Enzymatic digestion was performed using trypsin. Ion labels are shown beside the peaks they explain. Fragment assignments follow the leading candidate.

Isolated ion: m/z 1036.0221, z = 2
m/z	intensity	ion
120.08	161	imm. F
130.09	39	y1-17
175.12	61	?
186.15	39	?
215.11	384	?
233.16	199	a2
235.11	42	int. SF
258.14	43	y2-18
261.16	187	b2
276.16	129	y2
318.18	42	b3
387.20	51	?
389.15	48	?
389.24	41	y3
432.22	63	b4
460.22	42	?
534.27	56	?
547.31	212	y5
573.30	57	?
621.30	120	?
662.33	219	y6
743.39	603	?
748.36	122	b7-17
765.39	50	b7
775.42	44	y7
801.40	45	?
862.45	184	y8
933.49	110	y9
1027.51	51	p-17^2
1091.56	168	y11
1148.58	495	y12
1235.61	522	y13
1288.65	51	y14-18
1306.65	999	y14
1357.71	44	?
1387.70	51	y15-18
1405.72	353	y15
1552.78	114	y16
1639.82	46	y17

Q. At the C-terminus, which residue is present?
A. K, lysine.

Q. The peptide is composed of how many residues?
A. 21 amino acid residues.

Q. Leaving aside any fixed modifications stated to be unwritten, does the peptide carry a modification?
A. Modifications to report: none.

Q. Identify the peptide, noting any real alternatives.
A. FLGNSFVASGGTASLDSAIEK
Probability: 0.99

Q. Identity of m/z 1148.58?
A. For m/z 1148.58, the assignment is y12: the last 12 residues (GGTASLDSAIEK), charge 1+.

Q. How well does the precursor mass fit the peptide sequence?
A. Error +1.3 ppm vs. calculated m/z 1036.0208.

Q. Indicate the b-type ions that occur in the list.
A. b2, b3, b4 and b7.